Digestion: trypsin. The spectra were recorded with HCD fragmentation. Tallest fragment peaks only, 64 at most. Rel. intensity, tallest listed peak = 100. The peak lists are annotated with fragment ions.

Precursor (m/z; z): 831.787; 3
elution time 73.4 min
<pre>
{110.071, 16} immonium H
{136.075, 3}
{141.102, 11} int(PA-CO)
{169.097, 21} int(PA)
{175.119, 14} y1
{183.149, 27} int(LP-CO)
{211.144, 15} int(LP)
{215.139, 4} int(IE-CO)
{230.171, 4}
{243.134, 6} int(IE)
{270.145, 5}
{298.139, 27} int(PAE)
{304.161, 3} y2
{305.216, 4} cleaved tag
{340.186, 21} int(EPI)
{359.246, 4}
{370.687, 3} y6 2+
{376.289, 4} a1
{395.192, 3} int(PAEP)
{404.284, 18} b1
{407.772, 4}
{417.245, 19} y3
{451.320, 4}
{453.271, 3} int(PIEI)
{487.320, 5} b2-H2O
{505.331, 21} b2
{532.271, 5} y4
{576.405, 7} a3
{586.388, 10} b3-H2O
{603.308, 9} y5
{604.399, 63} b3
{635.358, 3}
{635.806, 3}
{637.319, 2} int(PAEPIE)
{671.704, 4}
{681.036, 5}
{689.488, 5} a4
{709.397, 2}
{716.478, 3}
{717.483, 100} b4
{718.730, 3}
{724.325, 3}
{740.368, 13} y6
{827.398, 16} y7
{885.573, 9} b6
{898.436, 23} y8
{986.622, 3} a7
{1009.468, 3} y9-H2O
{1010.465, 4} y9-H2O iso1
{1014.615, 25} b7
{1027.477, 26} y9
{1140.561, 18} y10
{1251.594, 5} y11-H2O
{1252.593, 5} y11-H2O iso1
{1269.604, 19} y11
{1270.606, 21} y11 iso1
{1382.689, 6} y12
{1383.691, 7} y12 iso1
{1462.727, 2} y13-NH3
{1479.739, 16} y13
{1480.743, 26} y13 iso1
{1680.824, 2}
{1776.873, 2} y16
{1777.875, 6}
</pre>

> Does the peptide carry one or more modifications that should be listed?
Yes, this peptide has a TMTpro tag on the N-terminus.

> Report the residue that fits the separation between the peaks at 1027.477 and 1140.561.
Taking the difference yields 113.084, in agreement with leucine or isoleucine (L/I), residue mass 113.084.

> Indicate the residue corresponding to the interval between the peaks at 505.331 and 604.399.
The gap amounts to 99.068; the matching residue is valine (V) at residue mass 99.068.

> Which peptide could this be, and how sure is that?
1. (+304.21)-VTVLPAEPIEIEASHADIER (very high)

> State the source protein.
Ras association domain-containing protein 8 (RASSF8, Q8NHQ8), residues 360 to 379.

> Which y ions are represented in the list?
y1, y2, y3, y4, y5, y6, y7, y8, y9, y10, y11, y12, y13 and y16.

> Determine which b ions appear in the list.
b1, b2, b3, b4, b6 and b7.

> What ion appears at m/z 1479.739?
For m/z 1479.739, the assignment is y13: the last 13 residues (PIEIEASHADIER), charge 1+.